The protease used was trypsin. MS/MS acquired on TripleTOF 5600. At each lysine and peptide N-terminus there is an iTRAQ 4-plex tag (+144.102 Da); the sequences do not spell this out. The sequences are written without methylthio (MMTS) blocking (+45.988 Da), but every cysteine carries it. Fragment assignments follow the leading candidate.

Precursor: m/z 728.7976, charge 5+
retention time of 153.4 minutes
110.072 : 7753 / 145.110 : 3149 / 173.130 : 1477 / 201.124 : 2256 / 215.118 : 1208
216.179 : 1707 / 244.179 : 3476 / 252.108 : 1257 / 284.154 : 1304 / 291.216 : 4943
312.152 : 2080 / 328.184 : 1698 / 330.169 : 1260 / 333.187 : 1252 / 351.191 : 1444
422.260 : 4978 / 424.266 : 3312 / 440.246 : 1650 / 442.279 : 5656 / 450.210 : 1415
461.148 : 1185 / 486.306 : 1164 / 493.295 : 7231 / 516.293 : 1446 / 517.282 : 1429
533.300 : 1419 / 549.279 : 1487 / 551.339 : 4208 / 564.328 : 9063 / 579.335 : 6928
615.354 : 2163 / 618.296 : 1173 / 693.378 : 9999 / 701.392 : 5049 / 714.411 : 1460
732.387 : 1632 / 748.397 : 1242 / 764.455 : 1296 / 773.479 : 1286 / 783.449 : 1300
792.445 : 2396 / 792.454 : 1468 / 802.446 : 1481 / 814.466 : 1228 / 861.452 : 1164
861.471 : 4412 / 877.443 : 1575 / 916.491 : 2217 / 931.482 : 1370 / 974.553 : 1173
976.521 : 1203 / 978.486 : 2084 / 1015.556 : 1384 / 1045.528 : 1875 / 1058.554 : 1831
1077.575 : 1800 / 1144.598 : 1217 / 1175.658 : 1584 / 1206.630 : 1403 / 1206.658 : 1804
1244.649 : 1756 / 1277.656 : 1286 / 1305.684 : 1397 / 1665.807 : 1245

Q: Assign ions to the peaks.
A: 291.216 (y1 +K), 422.260 (y2 +M), 493.295 (y3 +A), 564.328 (y4 +A), 701.392 (y5 +H), 351.191 (y5++), 814.466 (y6 +I), 1058.554 (y8 +DE), 1244.649 (y10 +SV), 244.179 (b1 +V), 442.279 (b3 +PT), 579.335 (b4 +H), 693.378 (b5 +N), 792.445 (b6 +V), 440.246 (b7++ +S), 1206.658 (b10 +LVD), 861.471 (b21+++), 424.266 (b3-H2O), 974.553 (b8-H2O), 216.179 (a1), 764.455 (a6), 173.130 (internal SL-CO), 201.124 (internal SL), 252.108 (internal HN), 330.169 (internal DLT), 450.210 (internal PTHN), 516.293 (internal NKE), 549.279 (internal PTHNV), 110.072 (H immonium), 145.110 (intact tag)

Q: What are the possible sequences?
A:
1) VPTHNVSLVDLTCIVNKEVSVDEIHAAMK 99%

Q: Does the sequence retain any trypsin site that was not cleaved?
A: Uncut after K17; total 1.

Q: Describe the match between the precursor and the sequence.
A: m/z (calc) = 728.7913; error = +8.7 ppm.

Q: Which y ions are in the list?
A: y1, y2, y3, y4, y5, y6, y8 and y10.